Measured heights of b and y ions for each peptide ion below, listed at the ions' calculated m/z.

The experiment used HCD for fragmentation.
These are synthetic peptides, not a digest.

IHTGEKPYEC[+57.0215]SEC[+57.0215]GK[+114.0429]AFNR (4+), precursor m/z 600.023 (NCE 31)
175.119, 13 <y1> / 251.150, 64 <b2> / 289.162, 14 <y2> / 352.198, 9 <b3> / 375.206, 10 <y5(2+)> /
403.717, 7 <y6(2+)> / 436.230, 47 <y3> / 483.732, 12 <y7(2+)> / 507.267, 100 <y4> / 528.261, 5 <b9(2+)> /
538.262, 8 <b5> / 548.254, 3 <y8(2+)> / 577.912, 7 <y13(3+)> / 651.793, 5 <b11(2+)> / 666.357, 4 <b6> /
671.785, 7 <y10(2+)> / 682.632, 4 <y16(3+)> / 716.314, 49 <b12(2+)> / 749.405, 13 <y5> / 762.000, 8 <y18(3+)> /
796.329, 6 <b13(2+)> / 806.427, 23 <y6> / 824.840, 13 <b14(2+)> / 866.364, 21 <y13(2+)> / 966.457, 14 <y7>

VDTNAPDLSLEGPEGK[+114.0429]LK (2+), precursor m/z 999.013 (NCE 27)
147.113, 4 <y1> / 215.103, 2 <b2> / 260.197, 2 <y2> / 316.150, 2 <b3> / 430.193, 6 <b4> /
501.230, 31 <b5> / 559.356, 7 <y4> / 713.310, 3 <b7> / 748.901, 33 <y13(2+)> / 784.420, 15 <y14(2+)> /
785.452, 14 <y6> / 826.394, 5 <b8> / 842.473, 45 <y7> / 891.965, 9 <y16(2+)> / 913.426, 3 <b9> /
949.479, 4 <y17(2+)> / 971.516, 25 <y8> / 1026.510, 3 <b10> / 1084.600, 18 <y9> / 1155.553, 4 <b11> /
1171.632, 39 <y10> / 1284.716, 12 <y11> / 1399.743, 9 <y12> / 1496.796, 100 <y13> / 1567.833, 9 <y14>

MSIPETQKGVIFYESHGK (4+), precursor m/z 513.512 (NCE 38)
147.113, 75 <y1> / 204.134, 37 <y2> / 219.080, 47 <b2> / 341.193, 39 <y3> / 428.225, 45 <y4> /
434.203, 22 <y7(2+)> / 557.268, 75 <y5> / 558.259, 13 <b5> / 573.962, 28 <y15(3+)> / 632.838, 11 <y11(2+)> /
720.331, 100 <y6> / 747.391, 14 <y13(2+)> / 747.887, 8 <b13(2+)> / 811.912, 13 <y14(2+)> / 812.408, 9 <b14(2+)> /
860.439, 30 <y15(2+)> / 867.400, 95 <y7> / 972.482, 10 <b9> / 980.484, 29 <y8> / 1071.550, 9 <b10> /
1136.573, 47 <y10>

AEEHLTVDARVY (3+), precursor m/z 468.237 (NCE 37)
182.081, 6 <y1> / 201.087, 8 <b2> / 281.150, 5 <y2> / 341.164, 1 <b6(2+)> / 437.251, 7 <y3> /
467.188, 19 <b4> / 508.288, 100 <y4> / 537.291, 5 <y9(2+)> / 561.781, 1 <b10(2+)> / 580.273, 13 <b5> /
623.315, 80 <y5> / 681.320, 11 <b6> / 722.383, 20 <y6> / 780.389, 1 <b7> / 823.431, 45 <y7> /
936.515, 30 <y8> / 1073.574, 2 <y9>

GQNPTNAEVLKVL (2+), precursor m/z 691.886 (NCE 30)
132.102, 5 <y1> / 186.087, 100 <b2> / 231.170, 27 <y2> / 300.130, 35 <b3> / 359.265, 42 <y3> /
472.349, 14 <y4> / 542.324, 34 <y10(2+)> / 571.418, 10 <y5> / 599.346, 21 <y11(2+)> / 626.338, 5 <b12(2+)> /
700.460, 9 <y6> / 771.497, 8 <y7> / 812.353, 5 <b8> / 885.540, 10 <y8> / 911.422, 9 <b9> /
986.588, 10 <y9> / 1024.506, 9 <b10> / 1083.641, 77 <y10> / 1197.684, 28 <y11>

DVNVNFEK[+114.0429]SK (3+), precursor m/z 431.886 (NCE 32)
147.113, 41 <y1> / 215.103, 41 <b2> / 234.145, 37 <y2> / 329.146, 50 <b3> / 376.701, 8 <y5(2+)> /
428.214, 13 <b4> / 476.283, 100 <y3> / 605.325, 50 <y4> / 752.394, 41 <y5> / 866.437, 66 <y6>

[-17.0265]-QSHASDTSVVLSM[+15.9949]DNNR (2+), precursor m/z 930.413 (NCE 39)
175.119, 9 <y1> / 289.162, 3 <y2> / 336.130, 100 <b3> / 403.205, 37 <y3> / 407.167, 41 <b4> /
494.199, 16 <b5> / 518.232, 7 <y4> / 609.226, 21 <b6> / 665.267, 1 <y5> / 710.274, 6 <b7> /
752.299, 4 <y6> / 797.306, 4 <b8> / 865.383, 3 <y7> / 896.374, 2 <b9> / 964.452, 3 <y8> /
995.443, 2 <b10> / 1150.552, 1 <y10> / 1251.600, 1 <y11> / 1453.659, 1 <y13>

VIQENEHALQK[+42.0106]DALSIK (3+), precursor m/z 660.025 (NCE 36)
147.113, 99 <y1> / 213.160, 67 <b2> / 260.197, 55 <y2> / 341.218, 9 <b3> / 347.229, 100 <y3> /
460.313, 33 <y4> / 470.261, 14 <b4> / 531.350, 62 <y5> / 633.364, 38 <y11(2+)> / 646.377, 53 <y6> /
754.907, 23 <y13(2+)> / 816.483, 55 <y7> / 819.428, 31 <y14(2+)> / 883.458, 37 <y15(2+)> / 940.000, 8 <y16(2+)> /
944.541, 42 <y8> / 1057.625, 71 <y9> / 1128.662, 61 <y10> / 1265.721, 31 <y11>